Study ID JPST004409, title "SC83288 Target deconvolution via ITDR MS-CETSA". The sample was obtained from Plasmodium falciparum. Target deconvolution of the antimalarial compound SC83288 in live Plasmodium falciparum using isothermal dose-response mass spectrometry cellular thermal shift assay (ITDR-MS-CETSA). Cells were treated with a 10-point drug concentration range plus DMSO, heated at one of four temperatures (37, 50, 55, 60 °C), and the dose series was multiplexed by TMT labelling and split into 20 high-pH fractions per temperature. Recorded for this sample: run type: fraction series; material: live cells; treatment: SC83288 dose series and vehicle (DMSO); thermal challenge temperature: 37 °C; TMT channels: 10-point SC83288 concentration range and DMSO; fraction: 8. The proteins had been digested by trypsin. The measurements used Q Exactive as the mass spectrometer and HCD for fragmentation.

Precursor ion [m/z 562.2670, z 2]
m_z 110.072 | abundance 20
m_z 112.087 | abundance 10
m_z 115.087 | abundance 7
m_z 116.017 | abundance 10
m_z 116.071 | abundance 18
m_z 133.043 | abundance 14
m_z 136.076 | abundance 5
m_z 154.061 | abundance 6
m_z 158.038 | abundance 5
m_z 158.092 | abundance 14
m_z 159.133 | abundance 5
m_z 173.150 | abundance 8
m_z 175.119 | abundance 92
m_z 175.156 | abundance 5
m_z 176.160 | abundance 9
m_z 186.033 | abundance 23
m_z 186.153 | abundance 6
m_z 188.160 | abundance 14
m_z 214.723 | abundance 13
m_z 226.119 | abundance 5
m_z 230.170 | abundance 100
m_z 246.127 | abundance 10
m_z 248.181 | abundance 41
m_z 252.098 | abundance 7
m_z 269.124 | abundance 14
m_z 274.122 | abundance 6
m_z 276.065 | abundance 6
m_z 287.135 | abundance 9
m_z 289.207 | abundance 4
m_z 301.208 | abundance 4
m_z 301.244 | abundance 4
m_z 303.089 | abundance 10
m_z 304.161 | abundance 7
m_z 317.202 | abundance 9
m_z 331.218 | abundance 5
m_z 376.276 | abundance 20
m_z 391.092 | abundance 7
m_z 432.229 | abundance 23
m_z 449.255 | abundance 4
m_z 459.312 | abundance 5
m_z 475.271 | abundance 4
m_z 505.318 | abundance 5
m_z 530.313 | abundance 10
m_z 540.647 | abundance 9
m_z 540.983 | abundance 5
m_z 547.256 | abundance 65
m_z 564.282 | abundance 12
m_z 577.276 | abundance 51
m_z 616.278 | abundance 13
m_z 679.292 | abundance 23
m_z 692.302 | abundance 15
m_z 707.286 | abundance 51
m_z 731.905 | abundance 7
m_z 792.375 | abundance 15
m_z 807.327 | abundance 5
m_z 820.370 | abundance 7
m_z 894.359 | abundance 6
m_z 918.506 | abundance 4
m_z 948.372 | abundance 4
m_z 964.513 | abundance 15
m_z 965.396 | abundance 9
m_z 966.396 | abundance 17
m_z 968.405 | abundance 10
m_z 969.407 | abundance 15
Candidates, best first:
1. (+229.16)-SDDC(+57.02)IER 99%
Formula: C41[13C]4H75N12[15N]O18S
Monoisotopic mass: 1122.5178 Da
Taxon: Plasmodium falciparum
Neutral mass: 1122.519 Da
Assignments: 230.170 tag ion, 175.119 y1, 547.256 b3, 577.276 y4, 707.286 b4, 679.292 a4, 432.229 b2, 792.375 a5, 692.302 y5, 133.043 imm(C(cam)), 158.092 y1-NH3, 112.087 imm(R-NH3), 287.135 y2-NH3, 317.202 b1, 391.092 internal DDC(+57.02), 304.161 y2, 820.370 b5, 807.327 y6, 289.207 a1